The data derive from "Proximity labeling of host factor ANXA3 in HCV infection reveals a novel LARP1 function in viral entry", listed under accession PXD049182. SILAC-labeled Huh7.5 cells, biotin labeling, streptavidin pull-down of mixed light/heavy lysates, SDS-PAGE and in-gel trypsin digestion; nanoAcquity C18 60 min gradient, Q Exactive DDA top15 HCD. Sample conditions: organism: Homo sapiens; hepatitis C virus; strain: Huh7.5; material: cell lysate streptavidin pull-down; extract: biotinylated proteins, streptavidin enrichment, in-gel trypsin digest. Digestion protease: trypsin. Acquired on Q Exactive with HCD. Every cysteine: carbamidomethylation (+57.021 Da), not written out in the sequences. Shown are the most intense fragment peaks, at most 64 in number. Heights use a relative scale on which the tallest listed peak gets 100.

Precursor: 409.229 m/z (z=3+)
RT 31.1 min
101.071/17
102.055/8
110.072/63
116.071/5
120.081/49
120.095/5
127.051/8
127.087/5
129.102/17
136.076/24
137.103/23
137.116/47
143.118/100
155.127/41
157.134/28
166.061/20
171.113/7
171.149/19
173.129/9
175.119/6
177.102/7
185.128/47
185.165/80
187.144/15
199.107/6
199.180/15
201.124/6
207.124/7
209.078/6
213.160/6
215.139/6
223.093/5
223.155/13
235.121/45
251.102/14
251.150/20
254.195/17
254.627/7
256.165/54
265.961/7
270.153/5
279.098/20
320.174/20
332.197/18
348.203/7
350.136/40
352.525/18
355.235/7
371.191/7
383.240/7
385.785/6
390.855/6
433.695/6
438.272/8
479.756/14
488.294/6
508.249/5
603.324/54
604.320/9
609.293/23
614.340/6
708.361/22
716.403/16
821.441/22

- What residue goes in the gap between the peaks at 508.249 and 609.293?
  The spacing of 101.044 matches threonine (T), whose residue mass is 101.048.

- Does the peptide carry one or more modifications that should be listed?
  Yes, the following: a heavy SILAC label on R11.

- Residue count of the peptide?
  Residue count: 11.

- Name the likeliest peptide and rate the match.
  1. GIPHLVTHDAR[+10.0083] (prob. 99%)

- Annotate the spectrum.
  * 185.13 = y1
* 256.17 = y2
* 371.19 = y3
* 508.25 = y4
* 254.63 = y4(2+)
* 609.29 = y5
* 708.36 = y6
* 821.44 = y7
* 479.76 = y8(2+)
* 320.17 = y8(3+)
* 352.53 = y9(3+)
* 171.11 = b2
* 143.12 = a2
* 348.20 = int(IPH)
* 110.07 = imm H